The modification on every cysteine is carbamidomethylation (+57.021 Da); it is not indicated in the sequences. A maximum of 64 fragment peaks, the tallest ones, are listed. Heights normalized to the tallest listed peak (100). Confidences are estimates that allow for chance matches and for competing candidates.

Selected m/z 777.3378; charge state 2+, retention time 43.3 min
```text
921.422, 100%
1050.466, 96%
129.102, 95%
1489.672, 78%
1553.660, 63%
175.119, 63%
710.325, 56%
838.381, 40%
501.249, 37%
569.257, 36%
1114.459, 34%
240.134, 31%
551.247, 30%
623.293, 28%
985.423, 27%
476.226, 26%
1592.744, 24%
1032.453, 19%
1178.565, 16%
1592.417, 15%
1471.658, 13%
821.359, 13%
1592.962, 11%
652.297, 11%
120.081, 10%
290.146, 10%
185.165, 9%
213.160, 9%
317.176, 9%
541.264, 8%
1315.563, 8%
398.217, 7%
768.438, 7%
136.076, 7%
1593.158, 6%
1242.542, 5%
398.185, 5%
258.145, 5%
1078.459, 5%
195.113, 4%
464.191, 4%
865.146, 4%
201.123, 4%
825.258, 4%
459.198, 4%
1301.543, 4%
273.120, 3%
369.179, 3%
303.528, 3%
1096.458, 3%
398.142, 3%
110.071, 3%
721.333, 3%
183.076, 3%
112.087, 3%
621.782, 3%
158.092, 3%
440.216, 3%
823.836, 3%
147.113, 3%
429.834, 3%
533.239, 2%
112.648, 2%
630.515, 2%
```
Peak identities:
| m/z | ion |
|---|---|
| 112.087 | Imm-R-NH3 |
| 120.081 | Imm-F |
| 158.092 | y1-NH3 |
| 175.119 | y1 |
| 183.076 | b2 |
| 273.120 | y2-NH3 |
| 290.146 | y2 |
| 440.216 | b4 |
| 459.198 | y3-NH3 |
| 476.226 | y3 |
| 533.239 | int KEM(ox)Q |
| 541.264 | a5 |
| 551.247 | b5-H2O |
| 569.257 | b5 |
| 621.782 | y9(2+) |
| 623.293 | y4 |
| 652.297 | b6-CH4SO |
| 710.325 | y5 |
| 821.359 | y6-NH3 |
| 838.381 | y6 |
| 921.422 | y7-CH4SO |
| 985.423 | y7 |
| 1050.466 | y8-CH4SO |
| 1078.459 | b9 |
| 1096.458 | y8-H2O |
| 1114.459 | y8 |
| 1178.565 | y9-CH4SO |
| 1315.563 | b11-CH4SO |
| 1553.660 | parent |
Proposed peptide: (pyro)-QAEKEM(ox)QSFWDR
Probability correct: 99%
Modifications: cyclisation to pyroglutamate on the N-terminus and oxidation on M6; Calculated mass: 1552.6616 Da; Mass error: -0.4 ppm; Intensity explained: 61%; Residues whose order the peaks leave open: Q1-A2

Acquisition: Sample: Schistosoma mansoni. Conditions of this sample: material: esophageal fragment; time: adult, 45 days after mouse infection. The proteins were cleaved with trypsin.